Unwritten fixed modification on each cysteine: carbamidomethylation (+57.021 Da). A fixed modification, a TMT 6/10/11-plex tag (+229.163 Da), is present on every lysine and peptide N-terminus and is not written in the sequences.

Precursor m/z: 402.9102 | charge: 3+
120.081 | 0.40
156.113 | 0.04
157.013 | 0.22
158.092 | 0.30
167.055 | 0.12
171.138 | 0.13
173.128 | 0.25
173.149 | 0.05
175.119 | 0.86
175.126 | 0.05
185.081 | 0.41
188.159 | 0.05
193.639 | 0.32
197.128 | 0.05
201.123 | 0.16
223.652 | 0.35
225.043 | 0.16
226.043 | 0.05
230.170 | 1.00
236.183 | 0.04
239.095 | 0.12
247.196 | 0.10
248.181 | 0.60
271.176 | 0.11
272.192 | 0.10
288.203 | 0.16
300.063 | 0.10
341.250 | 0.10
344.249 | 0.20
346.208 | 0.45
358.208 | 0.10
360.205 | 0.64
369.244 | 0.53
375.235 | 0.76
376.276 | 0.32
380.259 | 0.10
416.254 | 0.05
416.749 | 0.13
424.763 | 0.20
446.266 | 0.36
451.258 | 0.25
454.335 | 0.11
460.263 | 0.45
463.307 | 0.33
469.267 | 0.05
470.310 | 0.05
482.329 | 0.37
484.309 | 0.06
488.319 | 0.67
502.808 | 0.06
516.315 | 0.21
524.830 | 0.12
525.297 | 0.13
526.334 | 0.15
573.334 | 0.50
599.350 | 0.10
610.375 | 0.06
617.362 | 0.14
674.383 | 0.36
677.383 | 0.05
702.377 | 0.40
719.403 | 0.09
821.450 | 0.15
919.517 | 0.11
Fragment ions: 120.081 is imm. F, 158.092 is y1-NH3, 173.128 is int. IS-CO, 175.119 is y1, 193.639 is b1 2+, 201.123 is int. IS, 230.170 is cleaved tag, 271.176 is y2-NH3, 288.203 is y2, 358.208 is y3-NH3, 360.205 is b4 2+, 375.235 is y3, 416.749 is b5 2+, 451.258 is b6-H2O 2+, 460.263 is b6 2+, 470.310 is y4-H2O, 488.319 is y4, 516.315 is b2-NH3, 573.334 is b3-NH3, 599.350 is y5-H2O, 617.362 is y5, 674.383 is y6, 702.377 is b4-NH3, 719.403 is b4, 821.450 is y7, 919.517 is b6
Leading candidate: RFGEISLR - 99%
Mods: only the fixed ones
Elemental formula: C51[13C]4H92N15[15N]O14
Calculated mass: 1205.7083 Da
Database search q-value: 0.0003
From protein: Putative RNA-binding protein 15B (RBM15B, Q8NDT2)
Location: 165-172
Species: Homo sapiens
Observed mass: 1205.709 Da
Stretches of unproven order: none

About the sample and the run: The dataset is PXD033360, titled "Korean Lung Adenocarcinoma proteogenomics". Organism: Homo sapiens. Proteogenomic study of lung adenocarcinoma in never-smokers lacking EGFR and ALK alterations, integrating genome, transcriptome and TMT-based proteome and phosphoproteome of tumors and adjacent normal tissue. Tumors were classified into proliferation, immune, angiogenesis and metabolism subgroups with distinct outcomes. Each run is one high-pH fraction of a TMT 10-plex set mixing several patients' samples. Sample details: material: lung tissue; clinical group: never-smoker lung adenocarcinoma without EGFR or ALK alteration; extract: tryptic peptides, high-pH reversed-phase fraction, global proteome; fraction: 5. Proteolytic enzyme: trypsin. Setup: Q Exactive, HCD.